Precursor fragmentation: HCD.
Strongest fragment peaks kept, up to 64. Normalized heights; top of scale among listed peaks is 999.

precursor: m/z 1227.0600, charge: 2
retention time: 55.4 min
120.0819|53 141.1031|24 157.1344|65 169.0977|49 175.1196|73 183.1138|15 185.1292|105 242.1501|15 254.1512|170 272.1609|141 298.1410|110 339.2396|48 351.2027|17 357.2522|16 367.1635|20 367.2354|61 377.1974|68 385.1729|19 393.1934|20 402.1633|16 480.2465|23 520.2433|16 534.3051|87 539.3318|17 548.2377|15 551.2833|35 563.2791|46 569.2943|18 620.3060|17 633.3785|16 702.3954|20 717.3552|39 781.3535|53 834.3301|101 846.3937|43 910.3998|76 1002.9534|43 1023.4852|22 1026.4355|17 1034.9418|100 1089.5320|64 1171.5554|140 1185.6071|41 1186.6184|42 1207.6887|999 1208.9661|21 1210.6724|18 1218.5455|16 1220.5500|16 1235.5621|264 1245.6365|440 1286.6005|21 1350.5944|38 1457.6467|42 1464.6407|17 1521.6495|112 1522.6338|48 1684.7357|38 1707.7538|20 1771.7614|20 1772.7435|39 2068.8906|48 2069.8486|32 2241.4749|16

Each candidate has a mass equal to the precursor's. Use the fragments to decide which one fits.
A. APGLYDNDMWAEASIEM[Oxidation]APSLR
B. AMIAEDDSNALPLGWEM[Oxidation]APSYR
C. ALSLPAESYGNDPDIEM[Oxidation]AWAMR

C fits best. The b and y ion matches total 3 for A, 1 for B and 17 for C.

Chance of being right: 0.98
What each peak is:
157.1344	a2
175.1196	y1
185.1292	b2
254.1512	b3-H2O
272.1609	b3
298.1410	int(PAE)
367.2354	b4-H2O
377.1974	y3
385.1729	int(PAES)
548.2377	int(PAESY)
563.2791	y4
717.3552	y6-CH4SO
781.3535	y6
834.3301	y14-NH3 2+
846.3937	y7-CH4SO
910.3998	y7
1002.9534	y18-CH4SO 2+
1023.4852	y8
1026.4355	y18-NH3 2+
1034.9418	y18 2+
1218.5455	b12
1235.5621	y10
1350.5944	y11
1464.6407	y12
1521.6495	y13
1684.7357	y14
1707.7538	y15-CH4SO
1771.7614	y15
2068.8906	y18